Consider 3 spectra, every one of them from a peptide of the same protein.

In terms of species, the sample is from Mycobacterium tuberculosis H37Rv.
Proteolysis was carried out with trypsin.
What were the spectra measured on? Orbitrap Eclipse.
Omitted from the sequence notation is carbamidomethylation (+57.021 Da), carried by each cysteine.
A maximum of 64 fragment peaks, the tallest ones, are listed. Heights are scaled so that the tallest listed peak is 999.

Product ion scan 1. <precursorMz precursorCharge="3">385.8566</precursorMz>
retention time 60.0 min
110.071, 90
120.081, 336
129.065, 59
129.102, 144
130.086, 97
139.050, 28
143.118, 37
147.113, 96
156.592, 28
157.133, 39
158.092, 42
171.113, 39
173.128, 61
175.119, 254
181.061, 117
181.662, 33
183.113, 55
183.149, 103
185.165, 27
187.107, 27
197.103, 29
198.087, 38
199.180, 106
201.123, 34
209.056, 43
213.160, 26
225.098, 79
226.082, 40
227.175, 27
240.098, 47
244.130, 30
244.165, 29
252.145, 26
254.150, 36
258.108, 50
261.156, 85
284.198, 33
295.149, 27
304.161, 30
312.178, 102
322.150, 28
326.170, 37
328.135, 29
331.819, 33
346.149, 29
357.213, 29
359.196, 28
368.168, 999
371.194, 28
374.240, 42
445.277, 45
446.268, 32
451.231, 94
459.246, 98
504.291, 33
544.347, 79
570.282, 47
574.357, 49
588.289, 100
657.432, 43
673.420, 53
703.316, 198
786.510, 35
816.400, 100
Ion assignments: 175.119 = y1 +R, 312.178 = y2 +H, 156.592 = y2(2+), 459.246 = y3 +F, 588.289 = y4 +E, 703.316 = y5 +D, 816.400 = y6 +L, 158.092 = y1-NH3, 295.149 = y2-NH3, 570.282 = y4-H2O, 225.098 = b2-H2O, 226.082 = b2-NH3, 322.150 = b3-H2O, 326.170 = internal PLD, 110.071 = Imm-H, 120.081 = Imm-F
Top candidate: QNPLDEFHR
Match probability: 99%
Also possible: n/a
Probably mixed in: IGAELVKEVAK, charge 3, m/z 386.24; its peaks: 147.113 = y1, 171.113 = b2, 371.194 = b4, 574.357 = y5, 673.420 = y6, 786.510 = y7

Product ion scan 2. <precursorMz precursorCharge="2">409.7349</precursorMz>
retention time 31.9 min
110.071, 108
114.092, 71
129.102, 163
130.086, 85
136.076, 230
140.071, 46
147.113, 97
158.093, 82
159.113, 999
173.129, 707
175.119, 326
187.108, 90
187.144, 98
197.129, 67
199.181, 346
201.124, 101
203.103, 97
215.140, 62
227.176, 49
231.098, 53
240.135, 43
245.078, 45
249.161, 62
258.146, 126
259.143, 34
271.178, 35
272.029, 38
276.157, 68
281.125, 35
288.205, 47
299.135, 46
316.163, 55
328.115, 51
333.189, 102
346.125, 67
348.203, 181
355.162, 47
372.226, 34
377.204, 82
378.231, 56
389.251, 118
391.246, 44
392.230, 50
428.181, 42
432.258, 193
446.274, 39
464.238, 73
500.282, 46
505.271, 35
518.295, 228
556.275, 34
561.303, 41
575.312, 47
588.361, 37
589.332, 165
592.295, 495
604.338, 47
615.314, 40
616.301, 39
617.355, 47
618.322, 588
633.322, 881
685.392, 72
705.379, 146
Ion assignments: 147.113 = y1 +K, 276.157 = y2 +E, 377.204 = y3 +T, 464.238 = y4 +S, 592.295 = y6 +GA, 705.379 = y7 +L, 227.176 = b2 +LL, 129.102 = y1-H2O, 130.086 = y1-NH3, 258.146 = y2-H2O, 199.181 = a2
Top candidate: LLGASTEK
Match probability: 99%
Also possible: n/a

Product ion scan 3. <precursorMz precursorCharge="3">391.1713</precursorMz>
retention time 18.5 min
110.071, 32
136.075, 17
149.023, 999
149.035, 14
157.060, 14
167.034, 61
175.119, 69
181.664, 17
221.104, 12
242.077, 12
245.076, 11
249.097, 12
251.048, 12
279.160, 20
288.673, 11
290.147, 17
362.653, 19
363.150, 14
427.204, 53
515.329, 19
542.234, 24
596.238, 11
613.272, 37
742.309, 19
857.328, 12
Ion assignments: 175.119 = y1 +R, 290.147 = y2 +D, 427.204 = y3 +H, 542.234 = y4 +D, 613.272 = y5 +A, 742.309 = y6 +E, 857.328 = y7 +D, 596.238 = y5-NH3, 362.653 = y6-H2O(2+), 363.150 = y6-NH3(2+), 110.071 = Imm-H
Top candidate: LGGSDEADHDR
Match probability: 99%
Also possible: n/a

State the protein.
Protein translocase subunit SecA 2 (secA2, P9WGP3).

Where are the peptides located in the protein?
LLGASTEK (49-56), LGGSDEADHDR (538-548), QNPLDEFHR (731-739).

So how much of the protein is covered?
28/808 residues (3%).